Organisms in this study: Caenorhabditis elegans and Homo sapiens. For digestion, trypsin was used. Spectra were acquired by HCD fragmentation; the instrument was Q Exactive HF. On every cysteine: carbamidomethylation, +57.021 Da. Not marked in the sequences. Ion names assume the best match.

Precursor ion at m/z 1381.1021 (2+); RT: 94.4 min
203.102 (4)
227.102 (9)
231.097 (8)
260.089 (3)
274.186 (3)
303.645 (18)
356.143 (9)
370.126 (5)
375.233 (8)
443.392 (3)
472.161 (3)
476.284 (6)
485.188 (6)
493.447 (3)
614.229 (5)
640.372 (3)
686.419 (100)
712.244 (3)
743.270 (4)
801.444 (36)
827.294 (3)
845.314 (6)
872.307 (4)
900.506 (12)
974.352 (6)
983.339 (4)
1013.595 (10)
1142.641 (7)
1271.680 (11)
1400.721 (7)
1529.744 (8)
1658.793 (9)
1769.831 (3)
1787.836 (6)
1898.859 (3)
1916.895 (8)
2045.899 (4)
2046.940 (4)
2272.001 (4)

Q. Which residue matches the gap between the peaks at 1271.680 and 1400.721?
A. For a gap of 129.041, the match is glutamate (E), with residue mass 129.043.

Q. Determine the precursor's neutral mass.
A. That works out to 2760.190 Da: (m/z − 1.00728) × 2.

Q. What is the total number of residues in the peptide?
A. Number of residues: 24.

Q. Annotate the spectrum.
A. y2 +VR = 274.186, y3 +T = 375.233, y4 +T = 476.284, y6 +PL = 686.419, y7 +D = 801.444, y8 +V = 900.506, y9 +L = 1013.595, y10 +E = 1142.641, y11 +E = 1271.680, y12 +E = 1400.721, y13 +E = 1529.744, y14 +E = 1658.793, y15 +E = 1787.836, y16 +E = 1916.895, y17 +E = 2045.899, y19 +PE = 2272.001, b2 +TE = 231.097, b8 = 845.314, b9 +E = 974.352, y15-H2O = 1769.831, y16-H2O = 1898.859, b5-H2O = 472.161, b8-H2O = 827.294, a2 = 203.102, internal-PE = 227.102, internal-SGD = 260.089, internal-PEE = 356.143, internal-PEEE = 485.188, internal-PEEEE = 614.229, internal-PEEEEE = 743.270

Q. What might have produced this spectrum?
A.
1) TESGDPEEEEEEEEELVDPLTTVR 0.99

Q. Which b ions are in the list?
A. b2, b8 and b9.

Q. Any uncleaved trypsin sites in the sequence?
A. No missed cleavages.

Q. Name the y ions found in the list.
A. y2, y3, y4, y6, y7, y8, y9, y10, y11, y12, y13, y14, y15, y16, y17 and y19.

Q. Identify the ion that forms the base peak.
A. The signal at m/z 686.419 is annotated y6: the last 6 residues (PLTTVR), charge 1+.